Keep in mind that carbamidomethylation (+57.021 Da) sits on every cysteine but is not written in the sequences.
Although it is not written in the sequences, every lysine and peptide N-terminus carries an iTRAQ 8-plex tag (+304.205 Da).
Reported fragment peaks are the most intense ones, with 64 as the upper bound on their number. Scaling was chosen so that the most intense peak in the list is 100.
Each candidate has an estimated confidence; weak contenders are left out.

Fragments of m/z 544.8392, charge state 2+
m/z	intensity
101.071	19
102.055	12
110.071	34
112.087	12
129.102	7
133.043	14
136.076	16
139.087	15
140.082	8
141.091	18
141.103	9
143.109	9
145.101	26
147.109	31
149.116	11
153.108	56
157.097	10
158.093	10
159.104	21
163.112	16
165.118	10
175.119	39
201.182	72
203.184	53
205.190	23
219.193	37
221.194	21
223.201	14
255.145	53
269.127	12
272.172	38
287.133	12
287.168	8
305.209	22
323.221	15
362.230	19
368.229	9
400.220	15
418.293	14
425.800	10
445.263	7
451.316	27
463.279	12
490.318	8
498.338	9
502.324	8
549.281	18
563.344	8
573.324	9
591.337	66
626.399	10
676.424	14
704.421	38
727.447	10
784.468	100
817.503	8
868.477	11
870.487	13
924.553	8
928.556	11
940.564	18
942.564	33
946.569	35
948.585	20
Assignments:
- 101.071: immonium Q
- 112.087: immonium R-NH3
- 158.093: y1-NH3
- 175.119: y1
- 255.145: y2-NH3
- 272.172: y2
- 305.209: intact tag
- 362.230: b1
- 368.229: y3-NH3
- 445.263: b2-H2O
- 463.279: b2
- 498.338: y4
- 563.344: a3
- 573.324: b3-H2O
- 591.337: b3
- 626.399: y5
- 676.424: a4
- 704.421: b4
- 727.447: y6
- 817.503: b5
Best match: GTQLLPR (98%)
Formula: C41[13C]7H85N14[15N]O13
Error: -1.7 ppm
Bond coverage: 6 of 6
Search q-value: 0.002
Neutral mass: 1087.664 Da

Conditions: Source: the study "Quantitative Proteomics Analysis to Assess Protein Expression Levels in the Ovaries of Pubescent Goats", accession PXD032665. Sample species: Capra hircus. Sample conditions: strain: Anhui white goat; material: ovary; itraq mix: prepubertal and pubertal ovaries. Proteolysis: trypsin. These spectra were measured on Q Exactive HF.